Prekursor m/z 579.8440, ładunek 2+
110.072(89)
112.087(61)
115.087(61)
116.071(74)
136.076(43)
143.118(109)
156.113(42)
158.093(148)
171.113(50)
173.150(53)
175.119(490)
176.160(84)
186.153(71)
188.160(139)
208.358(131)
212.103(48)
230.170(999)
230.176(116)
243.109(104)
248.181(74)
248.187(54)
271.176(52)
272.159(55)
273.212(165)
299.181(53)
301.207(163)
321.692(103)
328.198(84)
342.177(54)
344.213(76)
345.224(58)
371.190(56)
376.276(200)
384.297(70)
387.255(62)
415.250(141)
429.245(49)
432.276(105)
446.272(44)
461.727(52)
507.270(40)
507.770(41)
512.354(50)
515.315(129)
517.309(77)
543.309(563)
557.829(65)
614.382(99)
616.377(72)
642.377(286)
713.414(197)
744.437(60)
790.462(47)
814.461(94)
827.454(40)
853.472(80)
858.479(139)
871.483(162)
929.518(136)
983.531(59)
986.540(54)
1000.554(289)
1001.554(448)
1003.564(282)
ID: [+229.1629]-ANQVATGIR
Confidence in the match: 99%
Modified residues: a TMT 6/10/11-plex tag on the N-terminus | Formula: C46[13C]4H88N15[15N]O15 | Theoretical neutral mass: 1157.6720 Da | Bond coverage: 8 of 8 | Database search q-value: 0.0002 | Protein match: Scinderin (SCIN, Q9Y6U3) | Neutral mass: 1157.673 Da
Explained peaks: 230.170 cleaved tag, 543.309 b3, 175.119 y1, 642.377 b4, 713.414 b5, 273.212 a1, 301.207 b1, 871.483 b7, 158.093 y1-NH3, 415.250 b2, 858.479 y8, 515.315 a3, 143.118 internal-VA-CO, 243.109 internal-NQ, 614.382 a4, 814.461 b6, 328.198 y3-NH3, 853.472 b7-H2O, 517.309 y5, 616.377 y6, 387.255 a2, 112.087 R-NH3 immonium, 744.437 y7, 345.224 y3, 272.159 internal-VAT, 342.177 internal-NQV, 271.176 y2-NH3, 171.113 internal-VA, 429.245 y4-NH3, 446.272 y4

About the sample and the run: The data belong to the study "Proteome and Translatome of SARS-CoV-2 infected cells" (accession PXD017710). Derived from Homo sapiens. Conditions of this sample: run type: fraction series; material: cells; fraction: 4. Digested with trypsin. Which instrument and fragmentation? Q Exactive HF and HCD.